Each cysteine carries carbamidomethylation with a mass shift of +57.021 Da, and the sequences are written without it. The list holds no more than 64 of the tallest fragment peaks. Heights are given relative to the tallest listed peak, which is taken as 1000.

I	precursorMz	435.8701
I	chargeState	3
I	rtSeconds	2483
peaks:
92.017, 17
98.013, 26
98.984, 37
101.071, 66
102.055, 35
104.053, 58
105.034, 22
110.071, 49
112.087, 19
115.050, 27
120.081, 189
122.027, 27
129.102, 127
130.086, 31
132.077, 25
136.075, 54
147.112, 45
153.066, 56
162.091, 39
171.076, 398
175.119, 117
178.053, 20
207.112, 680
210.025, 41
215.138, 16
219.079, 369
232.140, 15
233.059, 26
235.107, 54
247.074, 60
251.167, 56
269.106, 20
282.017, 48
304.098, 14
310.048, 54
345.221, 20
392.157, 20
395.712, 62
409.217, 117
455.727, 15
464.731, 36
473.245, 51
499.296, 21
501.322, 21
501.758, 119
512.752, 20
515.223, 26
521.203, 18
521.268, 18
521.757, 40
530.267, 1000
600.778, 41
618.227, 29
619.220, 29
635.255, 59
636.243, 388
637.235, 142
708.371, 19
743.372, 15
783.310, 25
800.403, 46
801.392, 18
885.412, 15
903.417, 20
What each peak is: 175.119 -> y1; 232.140 -> y2; 345.221 -> y3; 501.322 -> y4; 251.167 -> y4++; 409.217 -> y8++; 473.245 -> y9++; 501.758 -> y10++; 530.267 -> y11++; 247.074 -> b2; 304.098 -> b3; 743.372 -> y7-NH3; 800.403 -> y8-NH3; 464.731 -> y9-NH3++; 521.268 -> y11-H2O++; 521.757 -> y11-NH3++; 219.079 -> a2; 115.050 -> int(GG); 101.071 -> immonium Q; 104.053 -> immonium M; 112.087 -> immonium R-NH3
Matches:
1) DMGGQGGSDRLGR (prob. 99%)
Calculated mass: 1304.5891 Da | Precursor error: -0.5 ppm | Share of listed intensity explained: 42% | Bond coverage: 8 of 12 | Protein match: ATP-dependent RNA helicase (LOC104209998, A0A1U7V4C9) | Position in protein: 306-318 | Observed mass: 1304.588 Da | Residues whose order the peaks leave open: D1-M2, G6-D9

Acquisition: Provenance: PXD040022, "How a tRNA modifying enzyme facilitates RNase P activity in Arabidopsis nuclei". The sample was prepared from Nicotiana benthamiana. The sample: material: leaves; extract: immunoprecipitation. Proteolysis was carried out with trypsin. Tandem mass spectra were obtained on Q Exactive.